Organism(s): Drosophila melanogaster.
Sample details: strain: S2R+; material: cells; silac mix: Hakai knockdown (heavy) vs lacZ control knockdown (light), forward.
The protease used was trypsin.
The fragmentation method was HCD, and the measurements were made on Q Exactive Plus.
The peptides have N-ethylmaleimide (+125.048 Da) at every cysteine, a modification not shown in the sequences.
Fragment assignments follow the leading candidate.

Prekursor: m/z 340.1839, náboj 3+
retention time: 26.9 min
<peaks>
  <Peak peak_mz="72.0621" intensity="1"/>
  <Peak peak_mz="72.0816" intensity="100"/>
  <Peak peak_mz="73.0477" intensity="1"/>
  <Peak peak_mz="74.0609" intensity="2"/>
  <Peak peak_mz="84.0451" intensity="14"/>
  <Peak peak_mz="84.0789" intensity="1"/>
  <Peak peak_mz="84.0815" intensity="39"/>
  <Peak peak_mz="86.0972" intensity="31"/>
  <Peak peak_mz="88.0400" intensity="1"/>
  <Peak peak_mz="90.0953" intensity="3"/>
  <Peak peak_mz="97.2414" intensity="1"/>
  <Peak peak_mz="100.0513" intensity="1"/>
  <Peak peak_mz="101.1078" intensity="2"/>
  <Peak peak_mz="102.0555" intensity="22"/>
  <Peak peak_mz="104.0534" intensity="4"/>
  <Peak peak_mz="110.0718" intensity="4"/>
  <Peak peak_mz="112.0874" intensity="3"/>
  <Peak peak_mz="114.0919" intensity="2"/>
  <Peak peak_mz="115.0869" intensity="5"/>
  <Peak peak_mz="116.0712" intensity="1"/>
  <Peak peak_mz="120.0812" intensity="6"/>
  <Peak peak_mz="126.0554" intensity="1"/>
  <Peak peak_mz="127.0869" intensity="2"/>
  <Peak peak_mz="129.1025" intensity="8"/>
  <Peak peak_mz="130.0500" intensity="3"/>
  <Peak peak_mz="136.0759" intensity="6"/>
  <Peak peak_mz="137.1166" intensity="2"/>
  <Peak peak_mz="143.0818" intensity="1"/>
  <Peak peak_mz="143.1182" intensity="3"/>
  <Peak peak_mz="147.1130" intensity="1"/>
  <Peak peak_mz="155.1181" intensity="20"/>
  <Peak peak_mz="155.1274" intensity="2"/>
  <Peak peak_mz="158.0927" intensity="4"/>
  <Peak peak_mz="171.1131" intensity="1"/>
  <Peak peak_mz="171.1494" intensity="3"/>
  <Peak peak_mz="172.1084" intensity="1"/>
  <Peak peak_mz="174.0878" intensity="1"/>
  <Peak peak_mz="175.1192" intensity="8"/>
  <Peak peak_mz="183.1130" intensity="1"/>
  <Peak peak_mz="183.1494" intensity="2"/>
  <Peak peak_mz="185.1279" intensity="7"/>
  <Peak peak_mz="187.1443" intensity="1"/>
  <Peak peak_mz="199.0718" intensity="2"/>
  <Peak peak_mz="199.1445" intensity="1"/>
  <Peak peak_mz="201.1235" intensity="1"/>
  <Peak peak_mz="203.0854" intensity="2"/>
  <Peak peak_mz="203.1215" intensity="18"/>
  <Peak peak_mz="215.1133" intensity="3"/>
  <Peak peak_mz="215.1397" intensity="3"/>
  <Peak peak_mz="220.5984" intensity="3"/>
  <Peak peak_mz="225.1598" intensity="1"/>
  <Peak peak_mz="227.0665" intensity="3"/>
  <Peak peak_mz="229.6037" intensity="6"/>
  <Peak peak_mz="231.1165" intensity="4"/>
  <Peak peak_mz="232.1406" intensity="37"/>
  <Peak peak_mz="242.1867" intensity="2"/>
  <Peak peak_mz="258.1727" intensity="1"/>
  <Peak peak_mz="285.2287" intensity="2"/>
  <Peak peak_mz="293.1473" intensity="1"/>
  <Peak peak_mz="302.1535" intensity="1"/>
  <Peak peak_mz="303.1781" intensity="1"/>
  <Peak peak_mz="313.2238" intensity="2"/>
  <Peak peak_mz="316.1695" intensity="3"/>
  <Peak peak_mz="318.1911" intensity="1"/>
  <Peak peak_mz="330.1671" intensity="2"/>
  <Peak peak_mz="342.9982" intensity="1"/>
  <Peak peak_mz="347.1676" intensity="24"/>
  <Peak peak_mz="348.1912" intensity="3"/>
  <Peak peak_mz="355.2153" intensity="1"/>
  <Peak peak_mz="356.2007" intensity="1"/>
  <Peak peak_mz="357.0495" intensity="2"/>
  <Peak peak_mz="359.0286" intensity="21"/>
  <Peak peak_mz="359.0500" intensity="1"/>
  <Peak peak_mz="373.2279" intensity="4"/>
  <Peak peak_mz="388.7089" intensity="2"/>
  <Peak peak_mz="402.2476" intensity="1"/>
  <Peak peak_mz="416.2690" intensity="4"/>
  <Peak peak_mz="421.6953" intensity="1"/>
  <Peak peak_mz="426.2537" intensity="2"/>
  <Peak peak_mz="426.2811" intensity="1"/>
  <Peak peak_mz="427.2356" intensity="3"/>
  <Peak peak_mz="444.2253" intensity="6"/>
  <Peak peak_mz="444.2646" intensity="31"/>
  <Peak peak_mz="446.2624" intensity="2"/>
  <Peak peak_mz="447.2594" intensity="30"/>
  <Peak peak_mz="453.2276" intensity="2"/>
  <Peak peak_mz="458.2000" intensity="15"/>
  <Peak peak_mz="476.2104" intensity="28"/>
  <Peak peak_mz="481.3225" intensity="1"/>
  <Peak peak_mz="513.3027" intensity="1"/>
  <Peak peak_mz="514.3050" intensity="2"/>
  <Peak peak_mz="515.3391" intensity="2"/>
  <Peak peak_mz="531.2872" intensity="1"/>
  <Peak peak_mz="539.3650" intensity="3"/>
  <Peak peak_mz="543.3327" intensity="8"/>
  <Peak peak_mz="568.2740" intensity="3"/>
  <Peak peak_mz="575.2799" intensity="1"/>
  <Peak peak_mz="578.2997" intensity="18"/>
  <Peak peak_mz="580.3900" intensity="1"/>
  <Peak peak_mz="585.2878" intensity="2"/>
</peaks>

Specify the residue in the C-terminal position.
The residue is arginine (R).

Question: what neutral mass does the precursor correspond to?
1017.530 Da, where the mass equals 3 times (m/z − 1.00728).

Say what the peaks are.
{"immonium V": 72.0816, "immonium K-NH3": 84.0815, "y(2)": 232.1406, "immonium L/I": 86.0972, "b(4)": 444.2646, "y(4)": 476.2104, "y(3)": 347.1676, "immonium E": 102.0555, "y(4)-H2O": 458.2000, "immonium E-H2O": 84.0451, "b(5)": 543.3327, "y(1)": 175.1192, "y(4)-H2O(2+)": 229.6037, "a(4)": 416.2690, "y(1)-NH3": 158.0927, "immonium M": 104.0534, "b(3)": 373.2279, "internal AV-CO": 143.1182, "immonium R-NH3": 112.0874, "b(4)-NH3": 427.2356, "y(2)-NH3": 215.1133, "internal LMA": 316.1695, "a(5)": 515.3391, "b(2)": 242.1867, "b(4)-H2O": 426.2537, "a(1)": 101.1078, "internal MA": 203.0854, "y(5)": 575.2799, "b(3)-H2O": 355.2153, "internal AV": 171.1131, "immonium D": 88.0400, "b(2)-NH3": 225.1598, "y(3)(2+)": 174.0878, "b(3)-NH3": 356.2007, "internal MAV": 302.1535}

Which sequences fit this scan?
KLMAVEDGR [0.99]

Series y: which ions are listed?
y1, y2, y3, y4 and y5.

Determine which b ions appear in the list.
b2, b3, b4 and b5.

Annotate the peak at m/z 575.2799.
Peak at m/z 575.2799, assigned y(5): the last 5 residues (VEDGR), charge 1+.

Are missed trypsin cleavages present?
The enzyme failed to cut after K1, giving a count of 1.